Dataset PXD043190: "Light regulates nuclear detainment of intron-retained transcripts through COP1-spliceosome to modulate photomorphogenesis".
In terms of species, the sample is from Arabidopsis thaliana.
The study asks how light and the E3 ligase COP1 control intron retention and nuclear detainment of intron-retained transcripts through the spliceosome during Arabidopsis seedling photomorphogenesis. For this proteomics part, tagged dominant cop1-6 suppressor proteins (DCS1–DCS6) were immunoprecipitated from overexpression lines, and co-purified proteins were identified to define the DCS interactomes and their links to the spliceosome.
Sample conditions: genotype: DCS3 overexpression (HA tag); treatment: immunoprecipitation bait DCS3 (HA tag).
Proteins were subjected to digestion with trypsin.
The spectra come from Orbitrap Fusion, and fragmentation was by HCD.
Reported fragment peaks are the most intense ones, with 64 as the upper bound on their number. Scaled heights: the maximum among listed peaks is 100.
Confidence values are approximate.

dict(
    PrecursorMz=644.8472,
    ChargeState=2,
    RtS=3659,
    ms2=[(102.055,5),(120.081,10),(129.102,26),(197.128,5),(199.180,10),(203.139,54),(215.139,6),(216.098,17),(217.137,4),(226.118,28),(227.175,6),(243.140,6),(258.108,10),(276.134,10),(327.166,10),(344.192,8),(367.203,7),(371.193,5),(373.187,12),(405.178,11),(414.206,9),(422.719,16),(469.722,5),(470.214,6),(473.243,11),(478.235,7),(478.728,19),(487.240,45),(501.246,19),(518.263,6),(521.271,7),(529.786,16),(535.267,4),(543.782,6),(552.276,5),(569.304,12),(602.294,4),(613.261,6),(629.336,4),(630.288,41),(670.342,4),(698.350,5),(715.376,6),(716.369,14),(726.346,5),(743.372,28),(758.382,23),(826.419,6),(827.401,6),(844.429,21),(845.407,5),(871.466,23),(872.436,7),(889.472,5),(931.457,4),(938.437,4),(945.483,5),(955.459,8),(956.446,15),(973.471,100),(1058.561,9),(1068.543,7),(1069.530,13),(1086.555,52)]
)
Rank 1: TNKPQFQEIIA, 99%
Elemental formula: C58H93N15O18
Calculated monoisotopic mass: 1287.6823 Da
Precursor error: -1.9 ppm
Explained intensity: 77%
Backbone bonds with an ion: 7 of 10
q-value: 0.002
Protein's organism: Arabidopsis thaliana
Neutral mass: 1287.680 Da
Cleavage: one end was not made by the enzyme
Order taken from the database: T1-N2, P4-Q5, I10-A11
What each peak is: 102.055 -> imm(E), 120.081 -> imm(F), 199.180 -> II-CO internal, 203.139 -> y2, 216.098 -> b2, 226.118 -> PQ internal, 227.175 -> II internal, 258.108 -> QE internal, 276.134 -> QF internal, 327.166 -> b3-NH3, 344.192 -> b3, 371.193 -> QEI internal, 373.187 -> PQF internal, 405.178 -> FQE internal, 414.206 -> b7-NH3²⁺, 422.719 -> b7²⁺, 478.235 -> b8-H2O²⁺, 478.728 -> b8-NH3²⁺, 487.240 -> b8²⁺, 501.246 -> PQFQ internal, 518.263 -> FQEI internal, 535.267 -> b9-NH3²⁺, 543.782 -> b9²⁺, 552.276 -> b5-NH3, 569.304 -> b5, 630.288 -> PQFQE internal, 716.369 -> b6, 743.372 -> PQFQEI internal, 826.419 -> b7-H2O, 827.401 -> b7-NH3, 844.429 -> b7, 945.483 -> a8, 955.459 -> b8-H2O, 956.446 -> b8-NH3, 973.471 -> b8, 1058.561 -> a9, 1068.543 -> b9-H2O, 1069.530 -> b9-NH3, 1086.555 -> b9